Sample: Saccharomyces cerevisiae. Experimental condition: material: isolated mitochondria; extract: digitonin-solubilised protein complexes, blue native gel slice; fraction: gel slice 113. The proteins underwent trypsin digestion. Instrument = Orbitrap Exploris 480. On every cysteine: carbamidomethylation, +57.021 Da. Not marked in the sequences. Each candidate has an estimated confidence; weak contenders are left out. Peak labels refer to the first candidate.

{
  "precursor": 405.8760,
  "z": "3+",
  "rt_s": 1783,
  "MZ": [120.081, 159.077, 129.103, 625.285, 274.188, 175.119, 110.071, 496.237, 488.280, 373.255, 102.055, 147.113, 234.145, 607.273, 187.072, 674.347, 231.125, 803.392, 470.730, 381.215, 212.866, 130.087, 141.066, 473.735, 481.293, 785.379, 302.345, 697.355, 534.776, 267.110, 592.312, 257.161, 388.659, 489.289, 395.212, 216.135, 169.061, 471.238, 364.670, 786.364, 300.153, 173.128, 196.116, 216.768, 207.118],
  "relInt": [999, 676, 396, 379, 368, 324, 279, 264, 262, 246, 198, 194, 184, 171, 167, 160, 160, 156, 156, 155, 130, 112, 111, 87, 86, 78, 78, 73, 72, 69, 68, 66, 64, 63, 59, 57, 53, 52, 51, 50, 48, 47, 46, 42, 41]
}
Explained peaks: 120.081 (imm F) | 159.077 (int EG-CO) | 274.188 (y2+) | 175.119 (y1+) | 110.071 (imm H) | 488.280 (y4+) | 373.255 (y3+) | 102.055 (imm E) | 187.072 (int EG) | 674.347 (y6+) | 803.392 (y7+) | 470.730 (y8++) | 785.379 (y7-H2O+) | 534.776 (y9++) | 267.110 (int HE) | 257.161 (y2-NH3+) | 169.061 (int EG-H2O) | 364.670 (b6++) | 786.364 (y7-NH3+) | 300.153 (b5++) | 207.118 (b3++)
Candidates, best first:
* FKHEGEDVVR, probability 99%
Modified residues: none
Chemical formula: C53H82N16O17
Calculated mass: 1214.6044 Da
Mass error: +1.5 ppm
Matched intensity: 59%
Bonds covered: 9 of 9
From protein: Protein FMP25, mitochondrial (FMP25, Q08023)
Protein positions: 361-370
Species: Saccharomyces cerevisiae
Neutral mass: 1214.606 Da
Stretches of unproven order: none